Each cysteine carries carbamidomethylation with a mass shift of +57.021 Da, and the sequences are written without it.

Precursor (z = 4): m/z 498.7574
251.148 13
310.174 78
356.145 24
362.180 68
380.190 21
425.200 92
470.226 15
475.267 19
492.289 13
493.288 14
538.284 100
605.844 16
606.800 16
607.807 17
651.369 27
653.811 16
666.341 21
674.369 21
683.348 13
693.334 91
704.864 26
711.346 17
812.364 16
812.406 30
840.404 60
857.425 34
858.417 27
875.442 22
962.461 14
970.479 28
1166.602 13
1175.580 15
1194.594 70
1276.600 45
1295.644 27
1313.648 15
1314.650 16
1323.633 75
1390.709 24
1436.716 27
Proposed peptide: EIHLW(+31.99)FKPEELIDYK
Chance of being right: 90%
PTMs: dioxidation on W5 | Precursor error: -1.8 ppm | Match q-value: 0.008
Peak identities: 251.148 internal IH, 310.174 y(2), 356.145 internal PEE, 362.180 b(3)-H2O, 380.190 b(3), 425.200 y(3), 475.267 b(4)-H2O, 538.284 y(4), 606.800 b(9)^2, 651.369 y(5), 683.348 a(5), 693.334 b(5)-H2O, 711.346 b(5), 840.404 b(6)-H2O, 858.417 b(6), 875.442 y(13)^2, 1194.594 b(9)-H2O, 1323.633 b(10)-H2O, 1436.716 b(11)-H2O

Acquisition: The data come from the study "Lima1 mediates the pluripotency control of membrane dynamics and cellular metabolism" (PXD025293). The analysed material came from Mus musculus. Proximity-biotinylated lysates (1 mg) digested with LysC/trypsin; biotinylated peptides enriched with anti-biotin antibody beads; C18 Stage tips; nanoElute C18 90 min gradient; timsTOF Pro positive mode PASEF. Sample conditions: treatment: proximity-dependent biotinylation of Lima1 interactors; extract: anti-biotin antibody enrichment of biotinylated peptides. Protein digestion was performed with trypsin. Recorded on timsTOF Pro. Processing: isotope clusters collapsed and converted to charge 1; other peaks left as measured.